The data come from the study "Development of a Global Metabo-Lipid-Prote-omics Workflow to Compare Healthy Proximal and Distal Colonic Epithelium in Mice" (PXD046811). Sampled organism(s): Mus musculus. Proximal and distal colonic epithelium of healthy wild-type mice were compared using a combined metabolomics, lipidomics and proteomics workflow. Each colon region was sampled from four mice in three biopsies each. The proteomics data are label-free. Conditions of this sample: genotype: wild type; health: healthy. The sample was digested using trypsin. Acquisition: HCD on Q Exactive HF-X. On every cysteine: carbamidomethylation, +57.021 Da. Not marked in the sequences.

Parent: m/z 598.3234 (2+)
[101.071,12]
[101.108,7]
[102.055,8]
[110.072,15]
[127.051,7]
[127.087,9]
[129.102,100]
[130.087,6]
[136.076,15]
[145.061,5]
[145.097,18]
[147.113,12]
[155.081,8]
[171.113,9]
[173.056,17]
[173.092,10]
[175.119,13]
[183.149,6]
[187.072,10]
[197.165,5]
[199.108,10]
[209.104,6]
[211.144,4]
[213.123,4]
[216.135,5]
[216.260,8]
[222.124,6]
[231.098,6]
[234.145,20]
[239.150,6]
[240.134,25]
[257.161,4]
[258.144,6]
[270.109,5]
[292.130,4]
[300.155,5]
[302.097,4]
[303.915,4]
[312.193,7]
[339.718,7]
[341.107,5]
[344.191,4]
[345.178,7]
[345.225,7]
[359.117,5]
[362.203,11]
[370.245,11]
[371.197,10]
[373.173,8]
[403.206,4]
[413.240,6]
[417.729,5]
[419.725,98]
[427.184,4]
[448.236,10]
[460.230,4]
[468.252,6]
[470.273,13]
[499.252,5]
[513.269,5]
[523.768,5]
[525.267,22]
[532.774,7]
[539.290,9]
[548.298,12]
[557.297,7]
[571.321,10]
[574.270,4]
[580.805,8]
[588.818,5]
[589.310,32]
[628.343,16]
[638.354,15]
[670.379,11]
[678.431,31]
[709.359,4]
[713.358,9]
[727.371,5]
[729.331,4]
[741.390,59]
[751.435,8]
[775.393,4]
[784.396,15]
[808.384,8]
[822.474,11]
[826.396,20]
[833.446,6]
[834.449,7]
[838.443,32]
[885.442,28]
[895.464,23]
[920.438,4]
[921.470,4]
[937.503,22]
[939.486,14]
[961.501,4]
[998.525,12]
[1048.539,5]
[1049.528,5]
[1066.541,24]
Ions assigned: immonium Q at 101.071, a1 at 101.108, immonium E at 102.055, immonium H at 110.072, b2-18 at 239.150, b2-17 at 240.134, b2 at 257.161, b3 at 370.245, b7^2+ at 417.729, b8^2+ at 468.252, y4 at 499.252, b9-18^2+ at 523.768, y9-18^2+ at 525.267, b9^2+ at 532.774, prec-18^2+ at 589.310, y7-18 at 808.384, y7 at 826.396, b7 at 834.449, y8-18 at 921.470, y8 at 939.486, y9-18 at 1049.528
Candidate peptides:
- KQLPTEHTEL, 90%
Modifications: none
Molecular formula: C52H86N14O18
Matched intensity: 19%
Backbone bonds with an ion: 6 of 9
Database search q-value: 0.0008
Species: Mus musculus
Observed mass: 1194.632 Da
Likely interfering peptide: KEDALLYQSK, 2+, precursor 597.82. Ions: y1 at 147.113, y2 at 234.145, b2 at 258.144, y3 at 362.203, b3 at 373.173, b5 at 557.297, y5 at 638.354, b6 at 670.379, y6 at 751.435, y7 at 822.474, b7 at 833.446, y8 at 937.503, b8 at 961.501, b9 at 1048.539, y9 at 1066.541